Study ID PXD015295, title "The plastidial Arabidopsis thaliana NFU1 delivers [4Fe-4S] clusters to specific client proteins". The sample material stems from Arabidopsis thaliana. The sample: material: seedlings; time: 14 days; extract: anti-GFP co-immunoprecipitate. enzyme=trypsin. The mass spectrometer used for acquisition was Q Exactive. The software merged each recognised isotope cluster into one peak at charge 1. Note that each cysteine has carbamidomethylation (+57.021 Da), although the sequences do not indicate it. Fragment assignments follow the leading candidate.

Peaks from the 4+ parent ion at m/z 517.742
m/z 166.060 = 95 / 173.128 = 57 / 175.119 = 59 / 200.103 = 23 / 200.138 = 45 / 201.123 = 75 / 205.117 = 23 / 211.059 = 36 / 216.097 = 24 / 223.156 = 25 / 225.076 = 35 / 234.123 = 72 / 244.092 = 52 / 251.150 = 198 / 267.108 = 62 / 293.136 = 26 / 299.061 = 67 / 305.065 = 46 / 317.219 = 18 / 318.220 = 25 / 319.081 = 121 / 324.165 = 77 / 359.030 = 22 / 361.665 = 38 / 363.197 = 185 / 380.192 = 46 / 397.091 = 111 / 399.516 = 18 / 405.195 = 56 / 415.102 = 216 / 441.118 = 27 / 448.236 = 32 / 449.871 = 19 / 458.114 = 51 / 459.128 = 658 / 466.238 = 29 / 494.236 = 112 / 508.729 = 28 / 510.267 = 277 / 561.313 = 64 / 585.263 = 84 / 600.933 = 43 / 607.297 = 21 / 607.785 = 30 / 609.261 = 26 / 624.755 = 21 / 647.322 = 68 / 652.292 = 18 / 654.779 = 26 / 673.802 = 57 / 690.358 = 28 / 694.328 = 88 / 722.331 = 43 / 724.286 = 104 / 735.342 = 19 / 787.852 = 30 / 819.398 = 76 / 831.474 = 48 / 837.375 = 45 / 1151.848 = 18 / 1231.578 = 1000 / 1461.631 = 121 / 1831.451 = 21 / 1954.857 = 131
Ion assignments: 175.119 [y_1]; 363.197 [y_3]; 510.267 [y_4]; 647.322 [y_5]; 324.165 [y_5++]; 1231.578 [y_10]; 673.802 [y_11++]; 1461.631 [y_12]; 787.852 [y_13++]; 1954.857 [y_16]; 652.292 [y_16+++]; 251.150 [b_2]; 380.192 [b_3]; 494.236 [b_4]; 837.375 [b_7]; 607.297 [y_10-H2O++]; 607.785 [y_10-NH3++]; 223.156 [a_2]; 466.238 [a_4]; 216.097 [EN-CO internal]; 244.092 [EN internal]; 267.108 [HE internal]; 585.263 [PERSD internal]
Call: IHENIDDPERSDHFSTR
Posterior probability: 99%
Alternative assignments: none
Molecular formula: C86H130N28O32
Intensity explained: 51%
Backbone bonds with an ion: 11 of 16
Precursor neutral mass: 2066.939 Da